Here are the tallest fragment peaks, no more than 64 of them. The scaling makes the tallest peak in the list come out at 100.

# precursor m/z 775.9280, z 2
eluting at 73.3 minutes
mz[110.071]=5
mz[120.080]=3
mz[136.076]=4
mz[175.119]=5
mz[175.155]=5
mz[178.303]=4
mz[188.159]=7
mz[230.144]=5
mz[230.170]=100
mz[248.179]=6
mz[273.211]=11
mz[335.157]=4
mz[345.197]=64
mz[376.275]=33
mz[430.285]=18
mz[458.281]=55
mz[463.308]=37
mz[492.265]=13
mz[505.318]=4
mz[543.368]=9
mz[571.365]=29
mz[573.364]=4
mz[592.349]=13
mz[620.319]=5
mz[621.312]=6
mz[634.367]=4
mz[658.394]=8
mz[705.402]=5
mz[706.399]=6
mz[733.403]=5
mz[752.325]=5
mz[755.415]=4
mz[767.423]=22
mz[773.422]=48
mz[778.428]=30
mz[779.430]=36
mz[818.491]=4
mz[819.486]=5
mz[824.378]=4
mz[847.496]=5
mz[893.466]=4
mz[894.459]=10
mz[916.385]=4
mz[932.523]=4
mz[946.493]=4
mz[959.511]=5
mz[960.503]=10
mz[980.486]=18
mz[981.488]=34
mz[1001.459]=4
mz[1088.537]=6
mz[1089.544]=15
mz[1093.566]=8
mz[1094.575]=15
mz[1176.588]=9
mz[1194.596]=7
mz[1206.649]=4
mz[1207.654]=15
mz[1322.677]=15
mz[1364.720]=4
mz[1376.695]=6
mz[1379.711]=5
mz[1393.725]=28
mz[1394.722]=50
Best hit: [TMT6plex]-DLISDWESK[TMT6plex], probability 99%
Modifications: a TMT 6/10/11-plex tag on the N-terminus and a TMT 6/10/11-plex tag on K9 | Formula: C64[13C]8H113N13[15N]2O22 | Monoisotopic mass: 1549.8394 Da | Precursor mass error: +1.3 ppm | Matched intensity: 53% | Neutral mass: 1549.841 Da
Matched peaks:
230.170 → cleaved tag
345.197 → b1
376.275 → y1
430.285 → a2
458.281 → b2
463.308 → y2
543.368 → a3
571.365 → b3
592.349 → y3
658.394 → b4
755.415 → b5-H2O
773.422 → b5
778.428 → y4
959.511 → b6
980.486 → y6
1088.537 → b7
1093.566 → y7
1206.649 → y8

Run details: Species in the dataset: Homo sapiens and Mus musculus. Digested with trypsin. Fragmentation by HCD.